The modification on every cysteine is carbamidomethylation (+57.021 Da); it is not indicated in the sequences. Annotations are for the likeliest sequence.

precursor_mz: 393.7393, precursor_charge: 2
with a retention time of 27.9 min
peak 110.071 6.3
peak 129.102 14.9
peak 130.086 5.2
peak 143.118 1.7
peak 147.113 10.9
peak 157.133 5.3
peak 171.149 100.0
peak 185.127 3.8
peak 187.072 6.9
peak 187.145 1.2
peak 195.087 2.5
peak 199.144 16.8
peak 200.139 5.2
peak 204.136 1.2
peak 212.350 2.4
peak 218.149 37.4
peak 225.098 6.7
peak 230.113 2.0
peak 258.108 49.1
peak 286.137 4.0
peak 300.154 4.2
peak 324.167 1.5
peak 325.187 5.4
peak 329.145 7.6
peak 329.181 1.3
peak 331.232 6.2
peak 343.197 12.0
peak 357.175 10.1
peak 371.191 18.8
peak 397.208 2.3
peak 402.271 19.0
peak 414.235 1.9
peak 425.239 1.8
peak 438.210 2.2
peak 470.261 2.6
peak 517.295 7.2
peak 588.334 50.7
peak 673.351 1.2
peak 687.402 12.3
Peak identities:
y1-H2O: 129.102
y1-NH3: 130.086
y1: 147.113
internal AI-CO: 157.133
a2: 171.149
internal AI: 185.127
internal AD: 187.072
b2: 199.144
y2-H2O: 200.139
y2: 218.149
internal ADA: 258.108
internal VAD: 286.137
internal DAI: 300.154
y3: 331.232
internal VADA: 357.175
internal ADAI: 371.191
y4: 402.271
y5: 517.295
y6: 588.334
y7: 687.402
Suggested sequence: VVADAIAK - near certain, 99%
Modified residues: none
Calculated mass: 785.4647 Da
Precursor mass error: -0.8 ppm
Intensity explained: 86%
Backbone bonds with an ion: 7 of 7
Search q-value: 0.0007
From protein: Pyruvate dehydrogenase E1 component (aceE, P0AFG9)
Position in protein: 867-874
Species: Escherichia coli
Order not shown by the fragments: none

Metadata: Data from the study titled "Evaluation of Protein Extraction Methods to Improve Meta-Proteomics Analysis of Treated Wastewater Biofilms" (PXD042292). The proteins had been digested by trypsin. These spectra were measured on Q Exactive HF.